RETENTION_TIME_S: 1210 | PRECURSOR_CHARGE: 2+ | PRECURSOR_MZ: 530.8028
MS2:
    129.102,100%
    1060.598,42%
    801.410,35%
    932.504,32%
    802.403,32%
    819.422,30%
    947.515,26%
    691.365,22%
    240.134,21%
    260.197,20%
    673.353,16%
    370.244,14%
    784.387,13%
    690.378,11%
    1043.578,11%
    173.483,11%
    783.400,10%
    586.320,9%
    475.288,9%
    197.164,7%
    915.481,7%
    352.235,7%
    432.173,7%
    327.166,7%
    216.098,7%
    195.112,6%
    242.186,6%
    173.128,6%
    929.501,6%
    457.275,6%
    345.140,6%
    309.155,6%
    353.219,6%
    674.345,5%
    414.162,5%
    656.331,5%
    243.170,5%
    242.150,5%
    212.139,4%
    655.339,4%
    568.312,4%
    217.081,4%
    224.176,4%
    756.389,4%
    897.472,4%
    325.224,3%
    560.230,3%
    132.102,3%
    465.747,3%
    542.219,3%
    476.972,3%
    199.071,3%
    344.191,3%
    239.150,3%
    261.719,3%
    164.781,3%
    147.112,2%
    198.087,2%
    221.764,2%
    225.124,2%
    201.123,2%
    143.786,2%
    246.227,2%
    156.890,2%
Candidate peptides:
- KLQSESQKL: 0.99
Elemental formula: C45H81N13O16
Precursor mass error: -1.3 ppm
Explained intensity: 54%
Bonds covered: 8 of 8
Organism: Homo sapiens
Measured neutral mass: 1059.591 Da
Order not shown by the fragments: none
Assigned peaks: 1060.60: prec, 801.41: b7, 932.50: y8, 819.42: y7, 691.37: y6, 260.20: y2, 673.35: b6, 370.24: b3, 784.39: b7-NH3, 783.40: b7-H2O, 586.32: b5, 475.29: y4, 915.48: y8-NH3, 352.24: b3-H2O, 432.17: QSES internal, 216.10: QS internal, 242.19: b2, 929.50: b8, 457.28: b4, 345.14: QSE internal, 353.22: b3-NH3, 656.33: b6-NH3, 243.17: y2-NH3, 242.15: LQ internal, 655.34: b6-H2O, 568.31: b5-H2O, 217.08: SE internal, 224.18: b2-H2O, 132.10: y1, 199.07: SE-H2O internal, 344.19: SQK internal, 198.09: QS-H2O internal

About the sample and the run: The biological source of the sample is Homo sapiens. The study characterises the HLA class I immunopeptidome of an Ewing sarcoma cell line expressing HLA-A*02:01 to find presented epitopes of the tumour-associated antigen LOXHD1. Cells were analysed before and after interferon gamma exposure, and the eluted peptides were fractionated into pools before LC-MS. Sample conditions: run type: fraction series; strain: SK-N-MC expressing HLA-A*02:01; material: cells; health: Ewing sarcoma; treatment: untreated; extract: HLA class I peptides (bb7.2 immunoprecipitation); fraction: 9. Undigested sample; no protease applied. MS instrument: Orbitrap Fusion.